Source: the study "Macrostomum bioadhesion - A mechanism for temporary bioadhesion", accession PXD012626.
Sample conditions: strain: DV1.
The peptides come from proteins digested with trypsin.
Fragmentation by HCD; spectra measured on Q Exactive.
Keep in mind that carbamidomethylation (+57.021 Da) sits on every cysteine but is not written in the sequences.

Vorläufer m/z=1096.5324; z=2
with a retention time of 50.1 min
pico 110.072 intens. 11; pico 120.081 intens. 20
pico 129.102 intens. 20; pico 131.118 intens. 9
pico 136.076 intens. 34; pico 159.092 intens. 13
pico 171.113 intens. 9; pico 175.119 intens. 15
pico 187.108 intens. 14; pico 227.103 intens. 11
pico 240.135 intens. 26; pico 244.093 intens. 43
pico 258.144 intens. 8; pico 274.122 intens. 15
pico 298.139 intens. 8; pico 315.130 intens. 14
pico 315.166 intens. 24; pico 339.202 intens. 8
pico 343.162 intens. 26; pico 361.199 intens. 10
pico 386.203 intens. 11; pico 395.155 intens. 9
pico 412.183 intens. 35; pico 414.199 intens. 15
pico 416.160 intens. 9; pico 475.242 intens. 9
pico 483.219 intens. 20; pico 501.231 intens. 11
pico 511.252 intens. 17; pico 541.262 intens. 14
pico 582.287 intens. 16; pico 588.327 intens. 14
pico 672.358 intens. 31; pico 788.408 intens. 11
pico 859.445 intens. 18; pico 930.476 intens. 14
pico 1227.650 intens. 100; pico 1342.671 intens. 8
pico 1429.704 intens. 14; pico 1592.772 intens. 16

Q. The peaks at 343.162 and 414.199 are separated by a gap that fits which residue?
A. The distance between the peaks is 71.037, which fits the residue mass of alanine (A), 71.037.

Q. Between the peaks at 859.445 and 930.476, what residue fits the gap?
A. The match is alanine (A): gap 71.031, residue mass 71.037.

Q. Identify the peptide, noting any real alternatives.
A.
  AGDVASVYSDPSLAAAELNWR	99%

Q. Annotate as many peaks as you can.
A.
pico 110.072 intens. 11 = ?; pico 120.081 intens. 20 = ?
pico 129.102 intens. 20 = ?; pico 131.118 intens. 9 = ?
pico 136.076 intens. 34 = imm(Y); pico 159.092 intens. 13 = imm(W)
pico 171.113 intens. 9 = int(VA); pico 175.119 intens. 15 = y1
pico 187.108 intens. 14 = int(SV); pico 227.103 intens. 11 = ?
pico 240.135 intens. 26 = int(VAS-H2O); pico 244.093 intens. 43 = b3
pico 258.144 intens. 8 = int(VAS); pico 274.122 intens. 15 = ?
pico 298.139 intens. 8 = ?; pico 315.130 intens. 14 = ?
pico 315.166 intens. 24 = a4; pico 339.202 intens. 8 = ?
pico 343.162 intens. 26 = b4; pico 361.199 intens. 10 = y2
pico 386.203 intens. 11 = a5; pico 395.155 intens. 9 = ?
pico 412.183 intens. 35 = ?; pico 414.199 intens. 15 = b5
pico 416.160 intens. 9 = ?; pico 475.242 intens. 9 = y3
pico 483.219 intens. 20 = b6-H2O; pico 501.231 intens. 11 = b6
pico 511.252 intens. 17 = ?; pico 541.262 intens. 14 = ?
pico 582.287 intens. 16 = b7-H2O; pico 588.327 intens. 14 = y4
pico 672.358 intens. 31 = ?; pico 788.408 intens. 11 = y6
pico 859.445 intens. 18 = y7; pico 930.476 intens. 14 = y8
pico 1227.650 intens. 100 = y11; pico 1342.671 intens. 8 = y12
pico 1429.704 intens. 14 = y13; pico 1592.772 intens. 16 = y14